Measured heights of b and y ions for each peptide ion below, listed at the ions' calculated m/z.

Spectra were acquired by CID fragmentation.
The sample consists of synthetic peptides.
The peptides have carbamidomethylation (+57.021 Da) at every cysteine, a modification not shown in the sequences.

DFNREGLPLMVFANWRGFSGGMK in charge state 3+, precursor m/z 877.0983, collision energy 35
392.196 20 y4
465.227 30 b8²⁺
479.228 30 y5
513.253 20 y9²⁺
521.769 40 b9²⁺
533.247 20 b4
570.274 30 y10²⁺
587.290 50 b10²⁺
605.793 30 y11²⁺
636.824 20 b11²⁺
662.289 20 b5
679.327 80 y12²⁺
683.318 60 y7
719.311 20 b6
728.861 50 y13²⁺
794.382 40 y14²⁺
832.395 180 b7
839.419 999 y8
850.924 20 y15²⁺
899.450 110 y16²⁺
955.992 20 y17²⁺
973.988 90 b16²⁺
984.503 60 y18²⁺
1002.499 20 b17²⁺
1025.499 50 y9
1042.532 120 b9
1049.024 50 y19²⁺
1076.033 90 b18²⁺
1119.549 90 b19²⁺
1139.542 110 y10
1148.060 60 b20²⁺
1173.572 110 b10
1176.571 250 b21²⁺
1210.579 100 y11
1242.091 230 b22²⁺
1272.641 60 b11
1357.647 100 y12
1419.709 10 b12
1456.715 40 y13
1490.746 10 b13

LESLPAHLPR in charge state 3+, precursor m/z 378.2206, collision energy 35
243.134 200 b2
261.661 20 y4²⁺
272.172 10 y2
345.706 210 y6²⁺
385.256 10 y3
402.248 20 y7²⁺
445.764 999 y8²⁺
510.285 100 y9²⁺
690.405 30 y6

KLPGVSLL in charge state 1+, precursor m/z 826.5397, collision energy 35
339.239 10 b3
495.329 50 b5
582.361 30 b6
585.361 999 y6
695.445 190 b7
698.445 190 y7